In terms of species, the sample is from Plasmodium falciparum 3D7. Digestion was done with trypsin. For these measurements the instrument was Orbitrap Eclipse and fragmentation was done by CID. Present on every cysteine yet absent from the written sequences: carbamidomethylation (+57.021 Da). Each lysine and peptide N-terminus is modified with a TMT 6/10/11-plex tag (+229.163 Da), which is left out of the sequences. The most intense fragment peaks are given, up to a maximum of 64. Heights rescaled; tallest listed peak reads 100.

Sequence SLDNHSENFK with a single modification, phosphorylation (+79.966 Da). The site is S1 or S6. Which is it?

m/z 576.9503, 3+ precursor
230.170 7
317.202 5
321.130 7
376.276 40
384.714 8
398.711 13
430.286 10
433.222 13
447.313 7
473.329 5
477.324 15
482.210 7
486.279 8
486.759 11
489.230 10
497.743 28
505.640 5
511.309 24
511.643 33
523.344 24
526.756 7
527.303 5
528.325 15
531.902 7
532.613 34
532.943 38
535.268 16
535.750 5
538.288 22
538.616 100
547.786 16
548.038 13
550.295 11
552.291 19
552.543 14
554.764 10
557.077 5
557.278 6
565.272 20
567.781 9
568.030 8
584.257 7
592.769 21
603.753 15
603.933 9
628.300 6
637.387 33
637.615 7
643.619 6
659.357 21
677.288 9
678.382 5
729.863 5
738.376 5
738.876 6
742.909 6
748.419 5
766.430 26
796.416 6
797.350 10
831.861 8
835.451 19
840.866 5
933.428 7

Site assignment: S6 (SLDNHS(ph)ENFK). The observation of b5^2+ at 398.711, y7^2+ at 592.769 and b4 at 659.357 is consistent with S6 and inconsistent with S1.

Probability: 99%
Peak labels: 376.276 (y1) | 523.344 (y2) | 637.387 (y3) | 766.430 (y4) | 933.428 (y5) | 535.750 (y6^2+) | 592.769 (y7^2+) | 317.202 (b1) | 430.286 (b2) | 659.357 (b4) | 796.416 (b5) | 398.711 (b5^2+) | 482.210 (b6^2+) | 603.753 (b8^2+) | 677.288 (b9^2+) | 748.419 (y4-H2O) | 835.451 (y5-H3PO4) | 486.759 (y6-H3PO4^2+) | 584.257 (y7-NH3^2+) | 527.303 (b3-H2O) | 433.222 (b6-H3PO4^2+) | 497.743 (b7-H3PO4^2+) | 554.764 (b8-H3PO4^2+) | 628.300 (b9-H3PO4^2+) | 230.170 (whole tag)